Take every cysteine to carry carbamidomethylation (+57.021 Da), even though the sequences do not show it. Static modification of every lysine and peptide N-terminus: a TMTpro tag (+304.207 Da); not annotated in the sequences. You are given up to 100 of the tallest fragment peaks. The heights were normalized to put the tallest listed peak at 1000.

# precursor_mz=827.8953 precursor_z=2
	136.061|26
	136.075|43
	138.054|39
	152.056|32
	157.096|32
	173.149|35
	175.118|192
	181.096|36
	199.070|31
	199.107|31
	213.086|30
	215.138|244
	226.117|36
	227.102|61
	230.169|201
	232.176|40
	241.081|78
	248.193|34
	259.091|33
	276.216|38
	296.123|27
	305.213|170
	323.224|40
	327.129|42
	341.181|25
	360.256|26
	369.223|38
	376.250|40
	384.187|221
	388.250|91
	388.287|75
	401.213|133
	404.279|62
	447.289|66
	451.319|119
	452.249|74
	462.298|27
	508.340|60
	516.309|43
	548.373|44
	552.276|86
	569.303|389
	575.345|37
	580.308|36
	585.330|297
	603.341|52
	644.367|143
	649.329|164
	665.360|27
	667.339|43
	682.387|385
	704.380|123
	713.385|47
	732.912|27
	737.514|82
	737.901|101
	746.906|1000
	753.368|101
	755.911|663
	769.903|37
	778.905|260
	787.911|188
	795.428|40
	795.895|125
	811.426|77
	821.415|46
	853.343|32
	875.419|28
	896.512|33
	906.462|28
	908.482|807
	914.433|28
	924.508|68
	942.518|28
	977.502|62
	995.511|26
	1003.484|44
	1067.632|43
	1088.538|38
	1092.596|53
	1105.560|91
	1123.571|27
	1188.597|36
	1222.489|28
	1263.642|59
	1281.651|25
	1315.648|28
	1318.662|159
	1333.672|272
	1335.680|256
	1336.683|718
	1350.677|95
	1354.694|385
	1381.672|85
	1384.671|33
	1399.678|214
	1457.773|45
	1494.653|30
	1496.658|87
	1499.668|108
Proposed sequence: M[Oxidation]QS[Phospho]PELPAPER, 0.99
Modified residues: oxidation on M1 and phosphorylation on S3 | Precursor mass error: +0.1 ppm | Explained intensity: 30% | Backbone bonds with an ion: 8 of 10 | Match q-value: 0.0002 | Protein match: Protein scribble homolog (Scrib, Q80U72) | Protein positions: 1483-1493 | Species: Mus musculus | Measured neutral mass: 1653.776 Da | Stretches of unproven order: P7-A8, P9-E10
Assigned peaks: 175.118 (y1), 401.213 (y3), 569.303 (y5), 682.387 (y6), 811.426 (y7), 908.482 (y8), 452.249 (b1), 580.308 (b2), 384.187 (y3-NH3), 552.276 (y5-NH3), 665.360 (y6-NH3), 977.502 (y9-H3PO4), 1105.560 (y10-H3PO4), 516.309 (b2-CH4SO), 649.329 (b3-H3PO4), 875.419 (b5-H3PO4), 778.905 (precursor-H3PO4(2+)), 795.895 (precursor-CH4SO(2+)), 305.213 (cleaved tag)

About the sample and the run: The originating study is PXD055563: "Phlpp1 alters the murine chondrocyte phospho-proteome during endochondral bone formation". The sample comes from Mus musculus. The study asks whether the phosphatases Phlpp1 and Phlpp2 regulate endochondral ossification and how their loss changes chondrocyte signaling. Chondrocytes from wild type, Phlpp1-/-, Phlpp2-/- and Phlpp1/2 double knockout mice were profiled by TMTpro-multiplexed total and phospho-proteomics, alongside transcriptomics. Recorded for this sample: material: chondrocytes; extract: phosphopeptide enriched (Fe-NTA); fraction: 11. Proteins were subjected to digestion with trypsin. Recorded on Orbitrap Fusion Lumos.